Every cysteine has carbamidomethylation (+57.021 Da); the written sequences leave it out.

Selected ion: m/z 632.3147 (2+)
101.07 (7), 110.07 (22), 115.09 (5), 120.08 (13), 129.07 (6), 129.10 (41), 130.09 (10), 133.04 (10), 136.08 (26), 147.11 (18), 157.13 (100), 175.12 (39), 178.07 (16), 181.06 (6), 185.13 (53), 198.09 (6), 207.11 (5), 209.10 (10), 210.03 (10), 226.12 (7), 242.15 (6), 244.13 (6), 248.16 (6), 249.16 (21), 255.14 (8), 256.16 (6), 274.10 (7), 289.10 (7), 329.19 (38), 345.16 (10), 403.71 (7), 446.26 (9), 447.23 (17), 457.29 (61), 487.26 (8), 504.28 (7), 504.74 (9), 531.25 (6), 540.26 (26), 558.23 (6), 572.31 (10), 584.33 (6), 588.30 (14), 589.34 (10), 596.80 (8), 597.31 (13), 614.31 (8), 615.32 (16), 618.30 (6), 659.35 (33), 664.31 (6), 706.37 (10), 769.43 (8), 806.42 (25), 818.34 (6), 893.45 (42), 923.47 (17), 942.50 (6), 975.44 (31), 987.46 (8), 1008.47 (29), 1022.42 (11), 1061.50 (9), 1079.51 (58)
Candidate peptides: {"AIADSFSDKPGR": 0.90}
PTMs: none
Chemical formula: C54H86N16O19
Monoisotopic mass: 1262.6255 Da
Precursor mass error: -8.4 ppm
Bonds covered: 10 of 11
Protein: Glycosyl hydrolase family 13 catalytic domain-containing protein (DPMN_099351, A0A9D4R7K3)
Residues: 346-357
Order taken from the database: P10-G11
Matched peaks:
ion	m/z
Imm-F	120.08
a2	157.13
y1	175.12
b2	185.13
int DK	244.13
b3	256.16
int ADS	274.10
y3	329.19
y7(2+)	403.71
y8(2+)	447.23
y4	457.29
y9(2+)	504.74
y10-H2O(2+)	531.25
y10(2+)	540.26
y5	572.31
y11-NH3(2+)	588.30
y11(2+)	596.80
y6	659.35
y7	806.42
y8	893.45
y9	1008.47
y10-H2O	1061.50
y10	1079.51

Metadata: Taxonomy: Dreissena rostriformis bugensis. Recorded for this sample: material: digestive gland. Proteins were cut into peptides with trypsin. Instrument: Q Exactive HF-X.